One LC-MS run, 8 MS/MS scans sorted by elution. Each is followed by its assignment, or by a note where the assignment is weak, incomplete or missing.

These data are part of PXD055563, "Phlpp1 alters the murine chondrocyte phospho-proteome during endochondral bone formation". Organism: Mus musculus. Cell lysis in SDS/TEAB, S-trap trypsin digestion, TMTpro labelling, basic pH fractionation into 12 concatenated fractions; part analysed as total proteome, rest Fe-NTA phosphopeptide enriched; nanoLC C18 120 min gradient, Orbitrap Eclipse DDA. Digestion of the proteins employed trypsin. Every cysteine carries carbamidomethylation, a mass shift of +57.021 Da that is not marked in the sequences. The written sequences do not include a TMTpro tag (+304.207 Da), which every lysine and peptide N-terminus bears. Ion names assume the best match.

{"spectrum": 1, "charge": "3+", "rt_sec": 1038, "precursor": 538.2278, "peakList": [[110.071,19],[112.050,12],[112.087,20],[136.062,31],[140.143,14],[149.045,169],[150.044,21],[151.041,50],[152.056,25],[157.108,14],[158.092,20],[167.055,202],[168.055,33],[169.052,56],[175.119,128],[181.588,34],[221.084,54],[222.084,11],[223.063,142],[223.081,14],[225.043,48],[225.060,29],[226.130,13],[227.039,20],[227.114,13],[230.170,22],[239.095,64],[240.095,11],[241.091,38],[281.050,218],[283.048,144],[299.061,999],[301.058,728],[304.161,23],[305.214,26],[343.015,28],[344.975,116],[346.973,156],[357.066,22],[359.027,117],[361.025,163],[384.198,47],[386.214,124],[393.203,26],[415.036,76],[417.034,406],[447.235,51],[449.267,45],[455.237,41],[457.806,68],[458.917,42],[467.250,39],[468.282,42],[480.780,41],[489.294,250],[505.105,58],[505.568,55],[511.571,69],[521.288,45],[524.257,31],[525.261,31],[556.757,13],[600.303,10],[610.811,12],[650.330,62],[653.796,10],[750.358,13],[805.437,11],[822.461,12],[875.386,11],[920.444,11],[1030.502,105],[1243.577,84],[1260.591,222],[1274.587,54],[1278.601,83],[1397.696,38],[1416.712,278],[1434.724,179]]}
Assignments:
mz,ion
175.12,y1 +R
386.21,y3 +PN
521.29,b2 +SE
650.33,b3 +E
447.24,b5^2+ +SR
157.11,y1-18
158.09,y1-17
455.24,y4-98
505.57,parent-98^3+
112.09,R-17 immonium
305.21,intact tag
Peptide call: SEESRS(+79.97)S(+79.97)PNR, probability 0.85 / SEES(+79.97)RSS(+79.97)PNR, probability 0.05
Same sequence; the site is what is uncertain.
Molecular formula: C51[13C]7H100N18[15N]2O29P2; Calculated monoisotopic mass: 1611.6616 Da; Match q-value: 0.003

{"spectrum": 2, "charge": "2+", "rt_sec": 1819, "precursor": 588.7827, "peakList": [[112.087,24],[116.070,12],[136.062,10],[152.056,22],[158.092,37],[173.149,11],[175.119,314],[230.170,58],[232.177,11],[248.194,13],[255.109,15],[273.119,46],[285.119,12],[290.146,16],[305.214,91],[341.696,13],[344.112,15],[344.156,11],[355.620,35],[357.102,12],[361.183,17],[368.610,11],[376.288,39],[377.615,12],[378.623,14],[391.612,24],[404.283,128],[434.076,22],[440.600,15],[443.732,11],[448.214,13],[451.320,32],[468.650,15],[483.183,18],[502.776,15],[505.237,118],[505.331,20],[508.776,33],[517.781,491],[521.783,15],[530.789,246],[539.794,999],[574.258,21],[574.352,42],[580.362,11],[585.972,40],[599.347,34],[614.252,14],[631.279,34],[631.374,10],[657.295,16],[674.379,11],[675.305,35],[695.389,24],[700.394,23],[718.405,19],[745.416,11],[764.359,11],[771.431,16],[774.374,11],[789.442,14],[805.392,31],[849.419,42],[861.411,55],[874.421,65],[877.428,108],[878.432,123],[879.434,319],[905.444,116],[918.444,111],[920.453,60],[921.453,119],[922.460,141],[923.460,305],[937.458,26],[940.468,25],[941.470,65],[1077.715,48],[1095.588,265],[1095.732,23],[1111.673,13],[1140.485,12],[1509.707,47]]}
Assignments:
mz,ion
175.12,y1 +R
290.15,y2 +D
361.18,y3 +A
448.21,y4 +S
505.24,y5 +G
404.28,b1 +V
505.33,b2 +T
158.09,y1-17
273.12,y2-17
344.16,y3-17
574.26,y6-98
675.31,y7-98
574.35,b3-98
631.37,b4-98
718.41,b5-98
789.44,b6-98
376.29,a1
539.79,parent-98^2+
112.09,R-17 immonium
305.21,intact tag
Peptide call: VTS(+79.97)GSADR, probability 0.99
Molecular formula: C38[13C]7H79N12[15N]2O20P; Calculated monoisotopic mass: 1175.5508 Da; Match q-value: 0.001; Organism: Mus musculus

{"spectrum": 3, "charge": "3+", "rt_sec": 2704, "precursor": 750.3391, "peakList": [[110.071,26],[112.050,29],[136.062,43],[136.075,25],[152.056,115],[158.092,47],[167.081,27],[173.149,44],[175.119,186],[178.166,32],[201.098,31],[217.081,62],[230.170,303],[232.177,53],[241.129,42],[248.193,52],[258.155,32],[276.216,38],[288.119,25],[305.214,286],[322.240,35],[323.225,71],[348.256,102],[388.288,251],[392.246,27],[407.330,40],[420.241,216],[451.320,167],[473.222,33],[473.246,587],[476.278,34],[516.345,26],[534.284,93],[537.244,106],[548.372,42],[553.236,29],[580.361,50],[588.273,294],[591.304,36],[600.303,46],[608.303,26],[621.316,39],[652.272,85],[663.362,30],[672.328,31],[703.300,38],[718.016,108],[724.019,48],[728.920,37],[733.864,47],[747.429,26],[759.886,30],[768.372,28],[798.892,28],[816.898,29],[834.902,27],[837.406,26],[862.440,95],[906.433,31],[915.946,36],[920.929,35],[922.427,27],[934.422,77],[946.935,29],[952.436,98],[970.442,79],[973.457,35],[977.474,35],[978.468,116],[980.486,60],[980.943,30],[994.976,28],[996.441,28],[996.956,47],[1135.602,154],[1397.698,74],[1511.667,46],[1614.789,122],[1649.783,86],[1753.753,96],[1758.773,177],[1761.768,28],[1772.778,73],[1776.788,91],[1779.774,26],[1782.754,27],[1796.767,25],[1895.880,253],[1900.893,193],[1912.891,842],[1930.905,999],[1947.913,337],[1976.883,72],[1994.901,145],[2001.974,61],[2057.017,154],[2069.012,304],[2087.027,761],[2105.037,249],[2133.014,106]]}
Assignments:
mz,ion
175.12,y1 +R
537.24,y4 +SQM(+15.99)
652.27,y5 +D
600.30,y7^2+ +KD
420.24,b1 +D
534.28,b2 +N
621.32,b3 +S
158.09,y1-17
258.16,y2-64
473.25,y4-64
588.27,y5-64
703.30,y6-64
1135.60,y7-64
591.30,y7-18^2+
1397.70,y9-64
837.41,b5-98
952.44,b6-98
1614.79,b9-98
392.25,a1
305.21,intact tag
Peptide call: DNSS(+79.97)FDKDDSQM(+15.99)R, probability 0.85
Molecular formula: C76[13C]14H144N21[15N]4O37PS; Calculated monoisotopic mass: 2247.9964 Da; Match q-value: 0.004; Organism: Mus musculus

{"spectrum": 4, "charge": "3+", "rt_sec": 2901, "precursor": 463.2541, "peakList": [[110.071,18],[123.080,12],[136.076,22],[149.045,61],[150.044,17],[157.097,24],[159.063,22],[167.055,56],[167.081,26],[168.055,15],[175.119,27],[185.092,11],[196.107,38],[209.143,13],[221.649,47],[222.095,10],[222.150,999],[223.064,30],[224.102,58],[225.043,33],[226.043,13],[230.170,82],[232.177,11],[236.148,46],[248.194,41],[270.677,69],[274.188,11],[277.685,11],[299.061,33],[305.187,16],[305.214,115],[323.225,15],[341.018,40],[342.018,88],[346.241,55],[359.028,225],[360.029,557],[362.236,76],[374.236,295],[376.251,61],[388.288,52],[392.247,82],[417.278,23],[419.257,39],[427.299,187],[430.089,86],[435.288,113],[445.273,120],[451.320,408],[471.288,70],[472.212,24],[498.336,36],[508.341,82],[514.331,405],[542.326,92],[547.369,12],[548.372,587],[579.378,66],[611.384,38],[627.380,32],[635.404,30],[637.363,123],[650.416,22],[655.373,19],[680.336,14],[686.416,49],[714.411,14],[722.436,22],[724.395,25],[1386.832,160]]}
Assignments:
mz,ion
451.32,y1 +K
548.37,y2 +P
635.40,y3 +S
722.44,y4 +S
472.21,b1 +S(+79.97)
471.29,b2-98
655.37,b4-98
305.21,intact tag
Peptide call: S(+79.97)PPSSPK, probability 0.99
Molecular formula: C46[13C]14H101N10[15N]4O20P; Calculated monoisotopic mass: 1386.7405 Da; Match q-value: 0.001

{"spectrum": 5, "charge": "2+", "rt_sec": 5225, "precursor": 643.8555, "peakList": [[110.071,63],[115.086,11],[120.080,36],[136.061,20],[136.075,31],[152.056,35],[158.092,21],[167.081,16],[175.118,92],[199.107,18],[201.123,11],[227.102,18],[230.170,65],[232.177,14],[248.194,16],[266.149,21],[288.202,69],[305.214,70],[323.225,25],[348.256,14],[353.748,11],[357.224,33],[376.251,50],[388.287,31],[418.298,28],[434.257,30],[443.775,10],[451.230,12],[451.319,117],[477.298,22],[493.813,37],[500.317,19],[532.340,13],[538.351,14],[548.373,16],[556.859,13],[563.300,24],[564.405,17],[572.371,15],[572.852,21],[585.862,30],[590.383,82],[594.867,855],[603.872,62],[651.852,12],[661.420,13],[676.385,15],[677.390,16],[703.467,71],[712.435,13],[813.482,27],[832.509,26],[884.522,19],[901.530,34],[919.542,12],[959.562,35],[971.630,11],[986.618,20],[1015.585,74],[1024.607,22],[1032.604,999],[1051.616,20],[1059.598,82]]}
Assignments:
mz,ion
175.12,y1 +R
288.20,y2 +I
376.25,b1 +A
477.30,b2 +T
590.38,b3 +L
703.47,b4 +L
832.51,b5 +E
158.09,y1-17
357.22,y3-98
712.44,y6-98
813.48,y7-98
572.37,b3-18
901.53,b6-98
348.26,a1
594.87,parent-98^2+
305.21,intact tag
Peptide call: ATLLES(+79.97)IR, probability 0.99
Molecular formula: C47[13C]7H97N12[15N]2O19P; Calculated monoisotopic mass: 1285.6968 Da; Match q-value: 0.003; Organism: Mus musculus

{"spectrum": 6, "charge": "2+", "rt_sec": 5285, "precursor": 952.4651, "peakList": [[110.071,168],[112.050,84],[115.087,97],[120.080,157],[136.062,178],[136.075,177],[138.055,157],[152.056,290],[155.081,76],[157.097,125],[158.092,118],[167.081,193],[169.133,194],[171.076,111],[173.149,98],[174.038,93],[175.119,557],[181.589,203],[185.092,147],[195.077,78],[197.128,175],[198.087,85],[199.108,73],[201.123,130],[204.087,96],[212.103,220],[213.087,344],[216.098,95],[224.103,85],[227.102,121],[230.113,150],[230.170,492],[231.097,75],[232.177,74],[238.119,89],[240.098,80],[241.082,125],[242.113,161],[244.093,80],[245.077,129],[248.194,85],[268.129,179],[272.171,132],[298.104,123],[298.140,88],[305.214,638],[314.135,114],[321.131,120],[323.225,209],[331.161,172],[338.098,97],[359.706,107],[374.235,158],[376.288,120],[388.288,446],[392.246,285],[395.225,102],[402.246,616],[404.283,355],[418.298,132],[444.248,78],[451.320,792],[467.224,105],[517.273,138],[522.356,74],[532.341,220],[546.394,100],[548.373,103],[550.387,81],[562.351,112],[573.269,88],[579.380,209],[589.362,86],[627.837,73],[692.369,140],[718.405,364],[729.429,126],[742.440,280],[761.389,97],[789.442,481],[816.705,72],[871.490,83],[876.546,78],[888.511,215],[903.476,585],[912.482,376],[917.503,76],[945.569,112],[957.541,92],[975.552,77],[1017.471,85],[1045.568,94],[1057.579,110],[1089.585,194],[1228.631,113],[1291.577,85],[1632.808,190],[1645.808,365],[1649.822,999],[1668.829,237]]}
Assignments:
mz,ion
175.12,y1 +R
402.25,y3 +VQ
517.27,y4 +D
917.50,y8
1045.57,y9 +Q
392.25,b1 +S
692.37,b3 +WN
158.09,y1-17
1228.63,y11-98
761.39,b4-98
903.48,parent-98^2+
305.21,intact tag
Peptide call: SWNS(+79.97)QSSLLDVQR, probability 0.98
Molecular formula: C72[13C]7H128N21[15N]2O29P; Calculated monoisotopic mass: 1902.9161 Da; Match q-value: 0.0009; Organism: Mus musculus

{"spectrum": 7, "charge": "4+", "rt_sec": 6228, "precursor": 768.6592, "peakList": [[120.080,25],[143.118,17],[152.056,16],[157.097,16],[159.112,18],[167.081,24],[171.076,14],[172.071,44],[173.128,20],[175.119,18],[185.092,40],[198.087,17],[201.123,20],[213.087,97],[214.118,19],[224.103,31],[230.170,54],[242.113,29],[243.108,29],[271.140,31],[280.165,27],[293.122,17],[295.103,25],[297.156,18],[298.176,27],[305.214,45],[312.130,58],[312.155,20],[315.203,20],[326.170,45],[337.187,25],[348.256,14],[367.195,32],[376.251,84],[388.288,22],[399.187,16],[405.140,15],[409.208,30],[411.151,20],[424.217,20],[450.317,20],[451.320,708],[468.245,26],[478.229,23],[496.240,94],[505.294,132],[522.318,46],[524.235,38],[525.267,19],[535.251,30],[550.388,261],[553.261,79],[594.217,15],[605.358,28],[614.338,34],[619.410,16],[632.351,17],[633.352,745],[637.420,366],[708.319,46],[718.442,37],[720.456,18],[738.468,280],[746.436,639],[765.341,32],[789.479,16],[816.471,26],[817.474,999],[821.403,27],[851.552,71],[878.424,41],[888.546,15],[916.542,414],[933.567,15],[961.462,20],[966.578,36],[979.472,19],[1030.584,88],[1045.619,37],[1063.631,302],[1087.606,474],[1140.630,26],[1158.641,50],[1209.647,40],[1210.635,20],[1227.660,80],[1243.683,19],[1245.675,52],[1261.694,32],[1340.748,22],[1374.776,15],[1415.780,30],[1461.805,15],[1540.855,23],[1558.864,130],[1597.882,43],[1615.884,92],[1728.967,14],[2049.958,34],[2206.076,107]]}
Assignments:
mz,ion
451.32,y1 +K
550.39,y2 +V
637.42,y3 +S
738.47,y4 +T
851.55,y5 +L
966.58,y6 +D
1063.63,y7 +P
376.25,b1 +A
505.29,b2 +E
633.35,b3 +Q
746.44,b4 +L
817.47,b5 +A
916.54,b6 +V
1030.58,b7 +N
1087.61,b8 +G
1158.64,b9 +A
1245.68,b10 +S
1415.78,b12 +LG
619.41,y3-18
720.46,y4-18
1045.62,y7-18
1261.69,y9-98
1374.78,y10-98
1461.81,y11-98
1558.86,y12-98
1615.88,y13-98
1728.97,y14-98
1140.63,b9-18
1227.66,b10-18
1340.75,b11-18
348.26,a1
605.36,a3
718.44,a4
789.48,a5
888.55,a6
157.10,PS-28 internal
167.08,PS-18 internal
172.07,NG internal
173.13,SL-28 internal
185.09,PS internal
201.12,SL internal
213.09,PD internal
214.12,VN internal
224.10,GPS-18 internal
242.11,GPS internal
243.11,NGA internal
271.14,VNG internal
280.17,PSI-18 internal
298.18,PSI internal
326.17,PDL internal
594.22,PSIS(+79.97)E internal
305.21,intact tag
Peptide call: AEQLAVNGASLGPSIS(+79.97)EPDLTSVK, probability 0.80 / AEQLAVNGASLGPS(+79.97)ISEPDLTSVK, probability 0.20
Same sequence; the site is what is uncertain.
Organism: Mus musculus

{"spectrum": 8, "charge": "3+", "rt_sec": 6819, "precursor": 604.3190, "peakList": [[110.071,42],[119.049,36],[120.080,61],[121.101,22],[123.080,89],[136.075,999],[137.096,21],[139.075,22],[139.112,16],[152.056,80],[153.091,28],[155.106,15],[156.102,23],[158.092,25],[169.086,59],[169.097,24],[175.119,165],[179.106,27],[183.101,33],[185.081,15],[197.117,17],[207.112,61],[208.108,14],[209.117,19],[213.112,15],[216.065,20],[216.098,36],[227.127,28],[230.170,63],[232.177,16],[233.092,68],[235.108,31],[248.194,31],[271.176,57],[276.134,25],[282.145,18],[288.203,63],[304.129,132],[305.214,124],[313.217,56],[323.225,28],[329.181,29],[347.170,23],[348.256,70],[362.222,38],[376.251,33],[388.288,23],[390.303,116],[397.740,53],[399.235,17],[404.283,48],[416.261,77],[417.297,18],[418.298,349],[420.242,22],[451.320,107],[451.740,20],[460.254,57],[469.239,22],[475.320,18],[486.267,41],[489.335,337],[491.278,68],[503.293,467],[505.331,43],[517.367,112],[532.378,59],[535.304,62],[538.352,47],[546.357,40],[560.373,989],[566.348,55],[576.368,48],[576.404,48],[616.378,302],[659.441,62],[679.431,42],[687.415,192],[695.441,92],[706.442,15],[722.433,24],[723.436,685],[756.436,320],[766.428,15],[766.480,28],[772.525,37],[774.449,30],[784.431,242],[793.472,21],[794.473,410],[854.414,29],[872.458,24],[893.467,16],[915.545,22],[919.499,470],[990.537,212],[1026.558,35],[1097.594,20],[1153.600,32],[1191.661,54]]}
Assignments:
mz,ion
175.12,y1 +R
288.20,y2 +I
416.26,y3 +Q
503.29,y4 +S
616.38,y5 +L
687.42,y6 +A
854.41,y7 +S(+79.97)
418.30,b1 +I
489.34,b2 +A
560.37,b3 +A
723.44,b4 +Y
794.47,b5 +A
158.09,y1-17
271.18,y2-17
399.24,y3-17
486.27,y4-17
756.44,y7-98
919.50,y8-98
460.25,y8-98^2+
990.54,y9-98
1153.60,y10-98
1026.56,b7-98
1097.59,b8-98
390.30,a1
532.38,a3
695.44,a4
766.48,a5
207.11,AY-28 internal
216.10,SQ internal
235.11,AY internal
329.18,LSQ internal
136.08,Y immonium
305.21,intact tag
Peptide call: IAAYAYS(+79.97)ALSQIR, probability 0.99
Molecular formula: C73[13C]7H129N18[15N]2O25P; Calculated monoisotopic mass: 1809.9351 Da; Organism: Mus musculus